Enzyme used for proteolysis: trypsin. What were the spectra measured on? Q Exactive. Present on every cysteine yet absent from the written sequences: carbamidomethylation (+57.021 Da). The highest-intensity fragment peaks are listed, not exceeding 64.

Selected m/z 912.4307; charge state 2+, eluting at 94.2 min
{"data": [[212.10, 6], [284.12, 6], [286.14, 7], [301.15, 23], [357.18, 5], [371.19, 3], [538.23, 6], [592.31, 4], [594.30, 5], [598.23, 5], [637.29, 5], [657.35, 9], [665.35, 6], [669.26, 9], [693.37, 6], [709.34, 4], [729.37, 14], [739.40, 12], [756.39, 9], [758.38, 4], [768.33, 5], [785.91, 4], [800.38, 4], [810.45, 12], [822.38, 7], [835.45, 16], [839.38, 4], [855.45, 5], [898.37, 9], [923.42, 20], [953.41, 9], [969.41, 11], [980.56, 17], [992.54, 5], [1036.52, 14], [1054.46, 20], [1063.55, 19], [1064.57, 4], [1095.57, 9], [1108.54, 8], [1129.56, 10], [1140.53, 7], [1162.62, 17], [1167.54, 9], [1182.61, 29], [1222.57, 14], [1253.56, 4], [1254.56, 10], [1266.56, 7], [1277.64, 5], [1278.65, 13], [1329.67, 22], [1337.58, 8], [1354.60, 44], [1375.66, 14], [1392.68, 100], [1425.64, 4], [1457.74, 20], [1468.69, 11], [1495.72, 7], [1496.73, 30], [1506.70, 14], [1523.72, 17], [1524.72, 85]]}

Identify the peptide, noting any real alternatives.
VADALTNAVAHVDDMPNA
Posterior probability: 99%

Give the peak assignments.
301.15 (y3 +PNA); 898.37 (y8); 969.41 (y9 +A); 1253.56 (y12 +NAV); 1354.60 (y13 +T); 286.14 (b3 +VAD); 357.18 (b4 +A); 756.39 (b8); 855.45 (b9 +V); 1063.55 (b11 +AH); 1162.62 (b12 +V); 1277.64 (b13 +D); 1392.68 (b14 +D); 1523.72 (b15 +M); 284.12 (y3-NH3); 1337.58 (y13-NH3); 1375.66 (b14-NH3); 1506.70 (b15-NH3); 1495.72 (a15); 371.19 (int(ADAL))

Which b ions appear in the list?
b3, b4, b8, b9, b11, b12, b13, b14 and b15.